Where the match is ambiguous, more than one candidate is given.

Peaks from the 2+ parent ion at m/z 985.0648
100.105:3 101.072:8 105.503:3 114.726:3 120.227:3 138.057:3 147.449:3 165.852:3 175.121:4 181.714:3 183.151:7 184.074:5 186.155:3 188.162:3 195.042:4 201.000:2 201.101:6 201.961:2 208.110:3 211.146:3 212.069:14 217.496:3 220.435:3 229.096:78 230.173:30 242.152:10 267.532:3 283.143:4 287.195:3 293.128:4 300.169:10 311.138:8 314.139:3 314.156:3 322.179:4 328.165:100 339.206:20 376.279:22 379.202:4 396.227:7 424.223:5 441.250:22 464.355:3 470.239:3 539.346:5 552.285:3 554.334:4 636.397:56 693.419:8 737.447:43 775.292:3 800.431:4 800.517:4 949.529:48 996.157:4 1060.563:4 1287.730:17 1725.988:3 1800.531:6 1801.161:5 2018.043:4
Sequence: NNVILQPLQPDTPYK(tmt)
Est. probability: 99%
Modifications: a TMT 6/10/11-plex tag on K15; Elemental formula: C87[13C]4H146N21[15N]O26; Mass error: +13.6 ppm; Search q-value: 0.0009; Order not fixed by the main ion series: P7-Q9, P10-D11
Annotation: 101.072 is immonium Q; 183.151 is internal PL-CO; 201.101 is a2; 211.146 is internal PL; 212.069 is b2-NH3; 229.096 is b2; 230.173 is tag ion; 242.152 is internal LQ; 300.169 is a3; 311.138 is b3-NH3; 314.139 is internal PDT; 328.165 is b3; 339.206 is internal LQP; 376.279 is y1; 424.223 is b4-NH3; 441.250 is b4; 539.346 is y2; 554.334 is b5; 636.397 is y3; 737.447 is y4; 949.529 is y6; 1060.563 is y7-NH3; 1287.730 is y9

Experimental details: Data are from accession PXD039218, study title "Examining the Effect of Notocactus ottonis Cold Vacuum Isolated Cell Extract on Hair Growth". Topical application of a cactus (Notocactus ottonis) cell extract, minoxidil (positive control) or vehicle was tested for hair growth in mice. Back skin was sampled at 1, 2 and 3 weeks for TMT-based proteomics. Skin proteins extracted, FASP trypsin digestion, TMT 10-plex labelling, basic pH reversed-phase stage-tip fractionation into 12 fractions, LC-MS/MS on Q Exactive. Sample conditions: organism: Mus musculus; material: skin; treatment: vehicle (propylene glycol, ethanol, water); time: 1 week; fraction: 4. The proteins were cleaved with trypsin. Run on Q Exactive, fragmented with HCD.